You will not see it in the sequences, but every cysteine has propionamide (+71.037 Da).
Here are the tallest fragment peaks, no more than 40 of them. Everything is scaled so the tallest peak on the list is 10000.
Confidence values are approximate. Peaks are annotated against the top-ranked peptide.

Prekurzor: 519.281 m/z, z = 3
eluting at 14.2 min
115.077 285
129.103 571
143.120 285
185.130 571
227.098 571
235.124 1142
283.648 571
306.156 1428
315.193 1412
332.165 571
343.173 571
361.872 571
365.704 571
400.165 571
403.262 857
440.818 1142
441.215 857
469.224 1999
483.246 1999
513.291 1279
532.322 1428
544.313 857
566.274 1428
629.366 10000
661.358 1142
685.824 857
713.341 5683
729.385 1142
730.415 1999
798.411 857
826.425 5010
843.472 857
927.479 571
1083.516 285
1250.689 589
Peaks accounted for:
403.262  y3 +QKK
629.366  y5 +PE
730.415  y6 +T
365.704  y6^2
544.313  y9^2 +PFL
1250.689  y10 +Y
661.358  y11^2 +A
306.156  b3 +PHA
469.224  b4 +Y
566.274  b5 +P
713.341  b6 +F
826.425  b7 +L
927.479  b8 +T
129.103  y1-H2O
Potential peptides:
#1 PHAYPFLTPEQKK - 0.99
Modified residues: none | Elemental formula: C74H110N18O19 | Theoretical neutral mass: 1554.8195 Da | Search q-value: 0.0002 | Order taken from the database: P1-H2, P9-E10, Q11-K13

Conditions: The sample is from Dicentrarchus labrax. The sample: run type: pooled QC. Cleaved with trypsin. Instrument = TripleTOF 5600.